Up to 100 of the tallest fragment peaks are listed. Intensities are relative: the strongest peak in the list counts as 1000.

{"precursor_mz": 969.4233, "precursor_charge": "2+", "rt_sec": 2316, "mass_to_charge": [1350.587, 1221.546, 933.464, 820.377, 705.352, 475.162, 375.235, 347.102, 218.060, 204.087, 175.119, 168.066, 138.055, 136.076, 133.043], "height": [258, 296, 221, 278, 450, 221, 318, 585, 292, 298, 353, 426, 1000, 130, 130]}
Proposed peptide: C(+57.02)GEQLEC(+57.02)QLDTGGDLSR - very high, 99%
Mods: carbamidomethylation on C1 and carbamidomethylation on C7
Calculated monoisotopic mass: 1936.8255 Da
Precursor error: +3.4 ppm
Species: Equus caballus
Observed mass: 1936.832 Da
Order taken from the database: C1-G2, C7-Q8, T11-D14, L15-S16
Marked peaks: a1 = 133.043; y1 = 175.119; b2 = 218.060; b3 = 347.102; y3 = 375.235; b4 = 475.162; y7 = 705.352; y8 = 820.377; y9 = 933.464; y11 = 1221.546; y12 = 1350.587

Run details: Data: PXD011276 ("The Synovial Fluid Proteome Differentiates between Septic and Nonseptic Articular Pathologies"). Source organism: Equus caballus. Synovial fluid treated with hyaluronidase, low-abundance proteins enriched with ProteoMiner beads, on-bead trypsin digestion with RapiGest; nano-LC C18 2 h gradient, Q Exactive HF positive DDA top12 HCD; Progenesis QI label-free quantification. Recorded for this sample: material: synovial fluid; health: osteochondrosis; extract: ProteoMiner low-abundance protein enrichment, on-bead tryptic digest. Protease used: trypsin.